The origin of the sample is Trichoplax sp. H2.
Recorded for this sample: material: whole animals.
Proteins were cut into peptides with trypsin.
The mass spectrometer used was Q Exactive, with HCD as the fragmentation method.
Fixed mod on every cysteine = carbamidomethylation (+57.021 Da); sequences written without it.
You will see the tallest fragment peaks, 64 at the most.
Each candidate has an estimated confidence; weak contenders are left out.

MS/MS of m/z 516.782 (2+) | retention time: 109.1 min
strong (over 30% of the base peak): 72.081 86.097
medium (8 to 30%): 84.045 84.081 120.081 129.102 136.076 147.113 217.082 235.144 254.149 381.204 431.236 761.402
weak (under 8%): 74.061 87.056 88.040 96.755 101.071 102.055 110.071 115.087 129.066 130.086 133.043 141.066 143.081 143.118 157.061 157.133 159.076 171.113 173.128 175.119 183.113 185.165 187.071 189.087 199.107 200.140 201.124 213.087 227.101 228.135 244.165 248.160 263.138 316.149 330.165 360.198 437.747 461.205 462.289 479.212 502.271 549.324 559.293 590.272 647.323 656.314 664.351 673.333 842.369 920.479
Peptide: ASLPDSLTTK (99%)
Modified residues: none
Elemental formula: C44H77N11O17
Calculated monoisotopic mass: 1031.5499 Da
Share of listed intensity explained: 48%
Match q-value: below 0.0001
Fragment annotation: 74.06 immonium T, 84.08 immonium K-NH3, 86.10 immonium L/I, 88.04 immonium D, 129.10 y1-H2O, 130.09 y1-NH3, 141.07 b2-H2O, 147.11 y1, 159.08 b2, 244.17 a3, 248.16 y2, 254.15 b3-H2O, 316.15 int DSL, 381.20 y7²⁺, 437.75 y8²⁺, 462.29 y4, 549.32 y5, 647.32 y6-NH3, 664.35 y6, 761.40 y7
Likely also present: YVSEIVGENGAANAR [z=3] - 175.12 y1, 263.14 b2, 360.20 y3, 431.24 y4, 479.21 b4, 502.27 y5, 559.29 y6, 673.33 y7